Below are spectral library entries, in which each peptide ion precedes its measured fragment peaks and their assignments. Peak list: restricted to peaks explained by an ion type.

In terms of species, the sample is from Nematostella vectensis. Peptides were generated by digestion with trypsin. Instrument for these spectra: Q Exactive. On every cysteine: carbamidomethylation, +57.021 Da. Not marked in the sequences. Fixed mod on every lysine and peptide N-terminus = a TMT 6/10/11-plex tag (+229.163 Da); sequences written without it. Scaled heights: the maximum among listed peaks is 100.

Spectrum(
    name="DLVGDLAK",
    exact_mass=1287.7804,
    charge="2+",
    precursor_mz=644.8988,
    m_z=[230.17, 272.12, 286.14, 345.20, 376.27, 430.28, 447.31, 458.28, 529.35, 557.35, 560.39, 614.37, 635.89, 657.41, 675.42, 729.40, 732.44, 814.48, 831.51, 842.48, 885.52, 913.52, 944.59],
    rel_int=[100, 2, 2, 92, 56, 26, 30, 66, 14, 44, 77, 11, 14, 5, 13, 91, 61, 2, 33, 28, 2, 22, 34],
    ann=["tag ion", "internal VGD", "internal GDL", "b1", "y1", "a2", "y2", "b2", "a3", "b3", "y3", "b4", "precursor-H2O^2+", "y4-H2O", "y4", "b5", "y5", "y6-NH3", "y6", "b6", "a7", "b7", "y7"]
)
Assignment confidence: almost certain

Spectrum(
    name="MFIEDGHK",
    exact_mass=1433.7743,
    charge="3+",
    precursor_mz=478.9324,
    m_z=[102.05, 110.07, 120.08, 167.09, 195.09, 227.07, 230.17, 233.16, 245.08, 261.16, 310.11, 333.21, 359.25, 361.21, 376.27, 495.32, 508.28, 513.33, 570.35, 593.37, 621.36, 667.37, 685.38, 722.41, 750.40, 796.41, 814.42, 847.42, 865.43, 922.45, 927.51, 1031.51, 1059.51, 1074.57],
    rel_int=[20, 100, 13, 14, 15, 4, 58, 4, 2, 2, 2, 8, 2, 36, 95, 4, 58, 68, 38, 8, 25, 4, 17, 3, 12, 9, 8, 1, 21, 13, 3, 2, 2, 3],
    ann=["immonium E", "immonium H", "immonium F", "internal GH-CO", "internal GH", "internal ED-H2O", "tag ion", "internal FI-CO", "internal ED", "internal FI", "internal DGH", "a1", "y1-NH3", "b1", "y1", "y2-H2O", "b2", "y2", "y3", "a3", "b3", "y4-H2O", "y4", "a4", "b4", "y5-H2O", "y5", "b5-H2O", "b5", "b6", "y6", "a7", "b7", "y7"]
)
Assignment confidence: almost certain